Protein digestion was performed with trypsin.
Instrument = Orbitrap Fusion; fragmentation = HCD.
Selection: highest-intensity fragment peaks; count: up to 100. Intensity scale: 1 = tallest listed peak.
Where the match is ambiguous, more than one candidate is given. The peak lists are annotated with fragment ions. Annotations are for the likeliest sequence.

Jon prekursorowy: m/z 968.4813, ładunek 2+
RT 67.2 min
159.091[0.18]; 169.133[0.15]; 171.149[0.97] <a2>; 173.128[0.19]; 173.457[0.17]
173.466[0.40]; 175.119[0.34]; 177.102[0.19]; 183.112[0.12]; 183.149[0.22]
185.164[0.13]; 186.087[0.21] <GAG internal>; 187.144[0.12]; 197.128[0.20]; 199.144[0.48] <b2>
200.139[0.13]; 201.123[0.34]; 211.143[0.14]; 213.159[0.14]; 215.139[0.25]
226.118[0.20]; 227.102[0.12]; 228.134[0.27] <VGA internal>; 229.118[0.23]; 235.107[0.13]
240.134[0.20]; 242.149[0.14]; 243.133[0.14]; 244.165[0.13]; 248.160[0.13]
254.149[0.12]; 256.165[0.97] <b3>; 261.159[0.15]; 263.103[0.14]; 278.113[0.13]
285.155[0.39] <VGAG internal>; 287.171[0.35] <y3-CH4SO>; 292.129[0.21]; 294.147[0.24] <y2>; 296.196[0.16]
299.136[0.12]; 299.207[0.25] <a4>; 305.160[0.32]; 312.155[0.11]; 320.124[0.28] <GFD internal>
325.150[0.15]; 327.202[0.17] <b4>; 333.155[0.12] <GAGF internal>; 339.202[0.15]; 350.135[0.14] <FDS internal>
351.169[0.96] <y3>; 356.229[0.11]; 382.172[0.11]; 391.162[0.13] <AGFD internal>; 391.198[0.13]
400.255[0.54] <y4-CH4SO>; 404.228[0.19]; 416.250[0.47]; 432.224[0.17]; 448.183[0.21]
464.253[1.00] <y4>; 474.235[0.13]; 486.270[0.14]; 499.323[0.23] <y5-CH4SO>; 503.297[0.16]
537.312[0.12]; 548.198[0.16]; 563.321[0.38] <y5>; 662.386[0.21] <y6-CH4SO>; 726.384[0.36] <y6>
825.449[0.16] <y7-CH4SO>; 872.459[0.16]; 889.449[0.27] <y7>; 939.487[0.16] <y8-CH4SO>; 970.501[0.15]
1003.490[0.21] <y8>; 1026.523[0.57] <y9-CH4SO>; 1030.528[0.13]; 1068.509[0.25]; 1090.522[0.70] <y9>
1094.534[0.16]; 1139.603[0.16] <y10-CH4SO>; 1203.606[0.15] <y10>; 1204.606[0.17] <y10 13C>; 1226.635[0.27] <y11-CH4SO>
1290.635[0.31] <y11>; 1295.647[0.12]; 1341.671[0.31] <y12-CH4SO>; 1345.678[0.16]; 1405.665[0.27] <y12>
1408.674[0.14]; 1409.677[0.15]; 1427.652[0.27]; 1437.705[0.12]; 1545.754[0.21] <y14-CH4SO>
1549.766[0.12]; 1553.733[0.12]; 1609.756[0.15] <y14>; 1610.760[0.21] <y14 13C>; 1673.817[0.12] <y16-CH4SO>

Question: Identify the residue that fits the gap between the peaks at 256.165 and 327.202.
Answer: The gap is 71.037, which matches alanine (A), residue mass 71.037.

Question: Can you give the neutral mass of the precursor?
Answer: Computed: 1934.948 Da. Method: (m/z − 1.00728) × 2.

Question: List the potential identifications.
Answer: VVGAGFDSLSNYYVLGM[Oxidation]K
Match probability: 99%
Other contenders: none in contention

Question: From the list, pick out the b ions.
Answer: b2, b3 and b4.

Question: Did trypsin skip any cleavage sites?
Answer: No missed cleavages.

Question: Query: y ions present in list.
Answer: y2, y3, y4, y5, y6, y7, y8, y9, y10, y11, y12 and y14.

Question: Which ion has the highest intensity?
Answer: Ion y4 is the peak at m/z 464.253: the last 4 residues (LGMK), charge 1+.